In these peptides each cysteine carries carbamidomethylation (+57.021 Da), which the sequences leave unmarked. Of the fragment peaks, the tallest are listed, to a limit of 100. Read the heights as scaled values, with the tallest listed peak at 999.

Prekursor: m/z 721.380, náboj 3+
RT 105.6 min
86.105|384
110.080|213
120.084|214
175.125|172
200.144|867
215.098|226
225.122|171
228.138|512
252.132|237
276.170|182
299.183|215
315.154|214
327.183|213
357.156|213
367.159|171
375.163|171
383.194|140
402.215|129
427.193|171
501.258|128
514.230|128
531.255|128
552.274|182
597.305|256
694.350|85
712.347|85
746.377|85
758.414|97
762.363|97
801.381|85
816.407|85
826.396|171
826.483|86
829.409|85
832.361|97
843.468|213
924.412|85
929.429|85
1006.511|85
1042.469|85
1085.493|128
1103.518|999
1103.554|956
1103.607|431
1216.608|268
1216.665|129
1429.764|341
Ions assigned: 120.084 [Imm-F] | 175.125 [y1] | 200.144 [a2] | 228.138 [b2] | 299.183 [b3] | 427.193 [int(PNSQ)] | 552.274 [y9 2+] | 746.377 [y6] | 826.396 [y7-NH3] | 829.409 [b8-H2O] | 843.468 [y7] | 1006.511 [y8] | 1103.554 [y9] | 1216.665 [y10] | 1429.764 [y12]
Leading candidate: NIAFSSINVIPYPNSQNKR
Confidence: 0.99
Elemental formula: C96H152N28O29; Backbone bonds with an ion: 9 of 18; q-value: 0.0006

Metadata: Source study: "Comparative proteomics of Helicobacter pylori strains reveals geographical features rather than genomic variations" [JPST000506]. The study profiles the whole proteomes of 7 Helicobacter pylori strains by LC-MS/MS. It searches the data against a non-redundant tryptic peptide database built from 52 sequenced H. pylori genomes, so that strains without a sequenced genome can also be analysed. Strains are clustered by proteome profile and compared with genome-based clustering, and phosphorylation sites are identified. The proteins underwent trypsin digestion.